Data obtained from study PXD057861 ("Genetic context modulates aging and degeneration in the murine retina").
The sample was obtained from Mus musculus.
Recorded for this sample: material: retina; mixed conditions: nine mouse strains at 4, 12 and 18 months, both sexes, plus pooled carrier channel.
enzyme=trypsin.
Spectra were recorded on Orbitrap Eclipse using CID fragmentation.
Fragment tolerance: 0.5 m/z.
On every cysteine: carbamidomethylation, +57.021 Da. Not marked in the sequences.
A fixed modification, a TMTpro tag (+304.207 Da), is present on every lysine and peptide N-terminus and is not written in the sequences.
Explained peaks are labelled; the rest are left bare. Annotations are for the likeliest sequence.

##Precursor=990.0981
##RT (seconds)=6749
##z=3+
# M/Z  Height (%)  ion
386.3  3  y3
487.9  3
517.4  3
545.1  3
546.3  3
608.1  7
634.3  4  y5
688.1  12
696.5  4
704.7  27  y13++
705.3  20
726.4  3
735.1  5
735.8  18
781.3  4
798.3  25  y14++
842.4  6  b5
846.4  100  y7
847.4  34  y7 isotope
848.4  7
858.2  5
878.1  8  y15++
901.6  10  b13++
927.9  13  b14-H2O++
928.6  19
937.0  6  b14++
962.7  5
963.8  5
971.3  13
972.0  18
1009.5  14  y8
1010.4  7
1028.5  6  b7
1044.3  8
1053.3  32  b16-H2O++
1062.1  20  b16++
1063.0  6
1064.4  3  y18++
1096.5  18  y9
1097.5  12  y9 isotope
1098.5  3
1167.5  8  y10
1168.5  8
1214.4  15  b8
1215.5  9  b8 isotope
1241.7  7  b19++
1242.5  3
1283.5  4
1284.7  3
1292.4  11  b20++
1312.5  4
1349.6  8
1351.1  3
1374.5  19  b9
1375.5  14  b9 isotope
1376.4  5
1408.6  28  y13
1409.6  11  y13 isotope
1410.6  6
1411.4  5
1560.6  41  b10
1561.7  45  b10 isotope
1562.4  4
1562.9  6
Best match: DGSDYEGWCWPGSASYPDFTNPR
How sure: 99%
PTMs: only the fixed ones | Chemical formula: C126[13C]7H179N31[15N]2O43S | Theoretical neutral mass: 2967.2731 Da | Mass error: -0.2 ppm | Protein: Neutral alpha-glucosidase AB (Ganab, Q8BHN3)